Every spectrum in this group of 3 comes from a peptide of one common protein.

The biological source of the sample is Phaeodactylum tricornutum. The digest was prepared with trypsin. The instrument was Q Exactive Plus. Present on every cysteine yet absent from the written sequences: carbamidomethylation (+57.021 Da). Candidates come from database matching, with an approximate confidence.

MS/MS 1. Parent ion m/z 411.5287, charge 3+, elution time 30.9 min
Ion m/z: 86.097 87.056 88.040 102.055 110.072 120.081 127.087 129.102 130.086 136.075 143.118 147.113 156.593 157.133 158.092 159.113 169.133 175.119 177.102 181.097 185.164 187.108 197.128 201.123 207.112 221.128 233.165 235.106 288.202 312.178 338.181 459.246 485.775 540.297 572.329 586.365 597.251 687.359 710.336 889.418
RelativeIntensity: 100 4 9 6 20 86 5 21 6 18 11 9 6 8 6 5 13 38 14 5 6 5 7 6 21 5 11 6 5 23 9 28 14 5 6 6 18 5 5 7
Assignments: 86.097 immonium L/I | 88.040 immonium D | 110.072 immonium H | 120.081 immonium F | 156.593 y2(2+) | 158.092 y1-17 | 159.113 int. VS-28 | 169.133 int. PV-28 | 175.119 y1 | 181.097 b2-64 | 187.108 int. VS | 197.128 int. PV | 312.178 y2 | 459.246 y3 | 572.329 y4 | 597.251 b6-64 | 687.359 y5 | 710.336 b7-64 | 889.418 y7
Candidate: M[Oxidation]PVSDDLFHR
Match confidence: secure, 99%
Other contenders: n/a

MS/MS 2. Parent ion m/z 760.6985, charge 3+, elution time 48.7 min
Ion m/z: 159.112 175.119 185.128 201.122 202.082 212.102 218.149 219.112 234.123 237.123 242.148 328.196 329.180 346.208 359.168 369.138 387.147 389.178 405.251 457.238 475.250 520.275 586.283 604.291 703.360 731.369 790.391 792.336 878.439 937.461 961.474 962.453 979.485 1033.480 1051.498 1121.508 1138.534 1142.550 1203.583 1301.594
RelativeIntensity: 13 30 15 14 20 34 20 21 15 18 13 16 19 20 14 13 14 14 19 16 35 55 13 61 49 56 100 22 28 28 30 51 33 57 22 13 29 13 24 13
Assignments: 201.122 y2-17 | 202.082 int. SN | 212.102 int. PN | 218.149 y2 | 328.196 y3-18 | 329.180 y3-17 | 346.208 y3 | 359.168 int. PNF | 369.138 int. EEQ-18 | 387.147 int. EEQ | 405.251 b3 | 457.238 y4-18 | 475.250 y4 | 520.275 b4 | 586.283 y5-18 | 604.291 y5 | 703.360 y6 | 731.369 b6 | 790.391 y7 | 878.439 b7 | 937.461 y8 | 961.474 b8-18 | 962.453 b8-17 | 979.485 b8 | 1051.498 y9 | 1121.508 y10-17 | 1138.534 y10 | 1142.550 b9 | 1301.594 y11
Candidate: KYIDPNFTYSNFSVEEQAK
Match confidence: secure, 99%
Other contenders: n/a

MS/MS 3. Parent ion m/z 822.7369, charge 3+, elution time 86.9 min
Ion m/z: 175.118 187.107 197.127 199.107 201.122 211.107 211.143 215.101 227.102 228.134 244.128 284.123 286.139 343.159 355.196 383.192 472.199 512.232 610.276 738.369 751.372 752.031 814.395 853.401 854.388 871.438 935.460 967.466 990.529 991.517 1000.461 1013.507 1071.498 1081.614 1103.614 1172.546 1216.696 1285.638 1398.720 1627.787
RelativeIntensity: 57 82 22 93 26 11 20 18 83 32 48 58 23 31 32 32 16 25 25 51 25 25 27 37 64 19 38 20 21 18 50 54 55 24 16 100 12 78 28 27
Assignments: 175.118 y1 | 187.107 a2 | 197.127 int. VP | 199.107 int. PE-28 | 215.101 b2 | 227.102 int. PE | 228.134 int. IN | 244.128 int. DK | 284.123 int. PEG | 286.139 int. EGV | 343.159 int. IND | 383.192 int. VPEG | 472.199 int. EIND | 512.232 int. PEGVE | 610.276 y4 | 738.369 y5 | 751.372 y19(3+) | 814.395 y13(2+) | 853.401 y6 | 935.460 y15(2+) | 1000.461 y7 | 1013.507 y17(2+) | 1071.498 y8 | 1172.546 y9 | 1285.638 y10 | 1398.720 y11 | 1627.787 y13
Candidate: DVPEGVEINDILTAFDKCFQR
Match confidence: secure, 99%
Other contenders: n/a

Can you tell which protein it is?
RmlD-like substrate binding domain-containing protein (PHATRDRAFT_23281, B7GAV2).

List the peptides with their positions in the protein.
MPVSDDLFHR (158-167), KYIDPNFTYSNFSVEEQAK (227-245), DVPEGVEINDILTAFDKCFQR (264-284).

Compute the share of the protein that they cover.
Together they cover 50 out of 319 residues (16%).